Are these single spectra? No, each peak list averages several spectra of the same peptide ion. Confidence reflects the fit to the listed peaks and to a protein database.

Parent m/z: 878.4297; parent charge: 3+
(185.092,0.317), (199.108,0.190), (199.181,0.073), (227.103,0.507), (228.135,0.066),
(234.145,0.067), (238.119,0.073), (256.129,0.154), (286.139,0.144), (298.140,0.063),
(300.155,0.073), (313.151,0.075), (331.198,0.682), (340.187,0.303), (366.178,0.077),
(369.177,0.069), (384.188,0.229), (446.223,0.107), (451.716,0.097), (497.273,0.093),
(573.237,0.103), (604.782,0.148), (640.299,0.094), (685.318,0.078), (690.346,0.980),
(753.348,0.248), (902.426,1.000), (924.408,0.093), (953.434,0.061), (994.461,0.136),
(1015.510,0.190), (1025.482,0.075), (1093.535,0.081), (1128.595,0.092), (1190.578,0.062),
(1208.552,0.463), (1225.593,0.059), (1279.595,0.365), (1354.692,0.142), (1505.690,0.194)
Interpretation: SPAGAIQFEAVDAPEIIPDPFDPSK and a sodium ion in place of a proton (+21.982 Da), position not fixed by the fragments
Assignment confidence: 99%
Alternative assignments: none found
Peak assignments: [(185.092, "b2"), (199.108, "internal-PE-CO"), (227.103, "internal-PE"), (228.135, "a3"), (234.145, "y2"), (238.119, "b3-H2O"), (256.129, "b3"), (298.140, "internal-APE"), (300.155, "internal-EAV"), (313.151, "b4"), (331.198, "y3"), (340.187, "internal-PEI"), (366.178, "b5-H2O"), (384.188, "b5"), (446.223, "y4"), (451.716, "y8²⁺"), (497.273, "b6"), (690.346, "y6"), (902.426, "y8"), (1015.510, "y9"), (1128.595, "y10"), (1208.552, "b12"), (1279.595, "b13"), (1354.692, "y12"), (1505.690, "b15")]

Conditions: Taxon: Escherichia coli. The fragmentation method was HCD.